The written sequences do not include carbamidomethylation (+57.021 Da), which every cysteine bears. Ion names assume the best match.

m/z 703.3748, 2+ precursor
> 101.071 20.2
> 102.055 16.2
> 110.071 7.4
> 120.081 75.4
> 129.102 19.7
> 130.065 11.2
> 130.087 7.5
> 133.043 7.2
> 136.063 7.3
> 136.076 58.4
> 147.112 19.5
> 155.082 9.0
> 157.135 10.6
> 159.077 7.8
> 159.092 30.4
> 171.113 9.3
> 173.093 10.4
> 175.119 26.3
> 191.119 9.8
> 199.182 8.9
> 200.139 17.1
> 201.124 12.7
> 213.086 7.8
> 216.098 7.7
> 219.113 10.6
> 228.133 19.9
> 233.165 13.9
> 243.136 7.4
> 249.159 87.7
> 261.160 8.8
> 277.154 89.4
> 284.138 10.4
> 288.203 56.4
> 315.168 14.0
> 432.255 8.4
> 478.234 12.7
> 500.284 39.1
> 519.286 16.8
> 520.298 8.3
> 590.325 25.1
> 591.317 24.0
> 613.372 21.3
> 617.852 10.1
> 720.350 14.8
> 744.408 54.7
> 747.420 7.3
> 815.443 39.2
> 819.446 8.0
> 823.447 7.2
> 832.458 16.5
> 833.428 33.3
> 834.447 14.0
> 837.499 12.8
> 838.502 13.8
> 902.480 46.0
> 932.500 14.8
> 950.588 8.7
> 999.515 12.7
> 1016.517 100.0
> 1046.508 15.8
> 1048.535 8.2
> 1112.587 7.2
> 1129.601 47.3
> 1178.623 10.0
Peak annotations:
  175.12 y1+ +R
  288.20 y2+ +L
  500.28 y4+ +PD
  613.37 y5+ +L
  744.41 y6+ +M
  815.44 y7+ +A
  902.48 y8+ +S
  1016.52 y9+ +N
  1129.60 y10+ +I
  277.15 b2+ +YL
  591.32 b5+ +INS
  1112.59 y10-NH3+
  249.16 a2+
  159.08 SA internal
  200.14 IN-CO internal
  213.09 PD internal
  228.13 IN internal
  315.17 INS internal
  136.08 imm(Y)
Assignment: YLINSAMLPDLR, very likely
Modifications: none; Theoretical neutral mass: 1404.7435 Da; Error: -6.0 ppm; Matched intensity: 55%; Backbone bonds with an ion: 9 of 11; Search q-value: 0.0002; Measured neutral mass: 1404.735 Da
Probable co-eluting peptide: AFQYDAVCNGFEIASGSIR (3+, m/z 702.33): b2+ 219.11, y4+ 432.26, y5+ 519.29, y6+ 590.33, y8+ 832.46

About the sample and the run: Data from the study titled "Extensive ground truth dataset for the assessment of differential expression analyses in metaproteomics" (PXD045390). Protease: trypsin. The spectra come from Orbitrap Exploris 480, and fragmentation was by HCD.